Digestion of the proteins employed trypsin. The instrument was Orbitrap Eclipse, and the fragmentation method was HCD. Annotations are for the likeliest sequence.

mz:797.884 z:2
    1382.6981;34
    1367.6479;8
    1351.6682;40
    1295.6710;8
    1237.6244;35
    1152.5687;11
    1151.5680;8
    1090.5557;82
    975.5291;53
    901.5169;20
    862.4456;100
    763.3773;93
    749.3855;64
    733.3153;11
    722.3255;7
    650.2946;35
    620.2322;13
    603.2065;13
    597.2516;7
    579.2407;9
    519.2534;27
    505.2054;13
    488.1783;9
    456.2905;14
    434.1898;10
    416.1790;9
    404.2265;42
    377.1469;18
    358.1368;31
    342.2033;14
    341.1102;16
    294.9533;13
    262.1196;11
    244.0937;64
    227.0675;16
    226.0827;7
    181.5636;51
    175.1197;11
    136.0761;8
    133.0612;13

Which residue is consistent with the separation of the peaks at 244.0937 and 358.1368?
A residue mass of 114.0429, that of asparagine (N), matches the observed gap of 114.0431.

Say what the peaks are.
175.12 is y_1 +R | 404.23 is y_4 +TAG | 519.25 is y_5 +D | 650.29 is y_6 +M | 763.38 is y_7 +L | 862.45 is y_8 +V | 975.53 is y_9 +I | 1090.56 is y_10 +D | 1237.62 is y_11 +F | 1351.67 is y_12 +N | 244.09 is b_2 +DQ | 358.14 is b_3 +N | 505.21 is b_4 +F | 620.23 is b_5 +D | 733.32 is b_6 +I | 226.08 is b_2-H2O | 227.07 is b_2-NH3 | 341.11 is b_3-NH3 | 488.18 is b_4-NH3 | 603.21 is b_5-NH3 | 262.12 is internal NF | 377.15 is internal NFD

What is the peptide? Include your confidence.
DQNFDIVLMDTAGR
Estimated probability: 99%

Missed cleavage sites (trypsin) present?
Zero.

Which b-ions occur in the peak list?
b2, b3, b4, b5 and b6.